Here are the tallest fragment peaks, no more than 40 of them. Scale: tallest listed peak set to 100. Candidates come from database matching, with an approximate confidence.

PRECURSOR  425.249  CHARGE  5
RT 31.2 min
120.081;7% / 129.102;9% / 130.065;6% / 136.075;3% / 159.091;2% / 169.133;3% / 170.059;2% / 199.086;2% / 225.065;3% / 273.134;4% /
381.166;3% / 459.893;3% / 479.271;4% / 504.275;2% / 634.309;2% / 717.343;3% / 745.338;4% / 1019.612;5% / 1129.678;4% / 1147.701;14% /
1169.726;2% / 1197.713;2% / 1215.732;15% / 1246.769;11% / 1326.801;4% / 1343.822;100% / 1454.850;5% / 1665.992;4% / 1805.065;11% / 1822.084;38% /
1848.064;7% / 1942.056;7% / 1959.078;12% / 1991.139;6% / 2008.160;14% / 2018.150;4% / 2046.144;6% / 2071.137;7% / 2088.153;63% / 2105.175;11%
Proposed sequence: NWRPPQPVKGRVVRASFK
Assignment confidence: strong, 90%
Other candidates: n/a
PTMs: none | Calculated mass: 2121.2072 Da | Backbone bonds with an ion: 7 of 17 | Protein: Carbonic anhydrase 3 (Ca3, P16015) | Residues: 243-260 | Species: Mus musculus
Assignments: imm(F) 120.081; y1-H2O 129.102; imm(W) 159.091; a2 273.134; int. RPPQ 479.271; b5-NH3 634.309; y9 1019.612; y10 1147.701; y11 1246.769; y12-NH3 1326.801; y12 1343.822; y13-NH3 1454.850; y15 1665.992; y16-NH3 1805.065; y16 1822.084; b17-NH3 1959.078; y17-NH3 1991.139; y17 2008.160

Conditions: This sample is of Mus musculus origin. Sample details: extract: 80% acetonitrile supernatant, HLB solid phase extraction, reduced and alkylated peptides. Digestion protocol: none (no protease). MS/MS acquired on Q Exactive.